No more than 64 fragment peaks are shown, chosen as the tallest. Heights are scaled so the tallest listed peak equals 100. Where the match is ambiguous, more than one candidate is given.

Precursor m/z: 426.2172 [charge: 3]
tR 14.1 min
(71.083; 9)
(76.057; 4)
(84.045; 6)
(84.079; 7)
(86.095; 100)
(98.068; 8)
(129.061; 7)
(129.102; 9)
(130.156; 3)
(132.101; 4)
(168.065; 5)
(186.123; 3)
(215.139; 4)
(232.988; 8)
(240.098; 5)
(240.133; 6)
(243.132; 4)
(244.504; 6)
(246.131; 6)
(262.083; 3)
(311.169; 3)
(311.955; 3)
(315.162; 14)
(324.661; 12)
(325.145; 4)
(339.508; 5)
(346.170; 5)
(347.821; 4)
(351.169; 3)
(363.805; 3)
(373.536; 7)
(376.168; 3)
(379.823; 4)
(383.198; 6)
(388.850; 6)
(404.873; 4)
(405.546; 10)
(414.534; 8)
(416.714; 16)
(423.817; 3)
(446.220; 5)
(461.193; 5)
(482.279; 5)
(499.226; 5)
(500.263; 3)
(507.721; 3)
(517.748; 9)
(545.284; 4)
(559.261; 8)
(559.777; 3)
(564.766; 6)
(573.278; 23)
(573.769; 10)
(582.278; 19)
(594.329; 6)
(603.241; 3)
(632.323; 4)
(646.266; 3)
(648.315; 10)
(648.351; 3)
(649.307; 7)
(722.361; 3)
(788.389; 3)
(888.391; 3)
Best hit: IEKEESGKDEL (prob. 0.98)
Modifications: none; Molecular formula: C53H89N13O23; Error: +8.1 ppm; Intensity explained: 35%; Source protein: Protein disulfide-isomerase (L484_013361, W9R743); Stretches of unproven order: I1-E2, K3-E4, S6-K8, D9-E10
Peak labels: 132.101 [y1], 376.168 [y3], 648.315 [y6], 324.661 [y6^2], 517.748 [y9^2], 243.132 [b2], 500.263 [b4], 888.391 [y8-18], 215.139 [a2], 186.123 [int(GK)], 84.045 [imm(E-18)], 84.079 [imm(K-17)], 86.095 [imm(L/I)]

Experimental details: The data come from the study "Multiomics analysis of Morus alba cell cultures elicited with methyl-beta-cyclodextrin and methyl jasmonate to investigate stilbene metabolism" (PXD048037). Organism: Morus alba. Conditions of this sample: material: suspension culture cells; extract: total protein, phenol extraction, tryptic digest; time: 24 h. Digested with trypsin. Precursors were fragmented using CID; instrument: 6550 iFunnel Q-TOF LC/MS.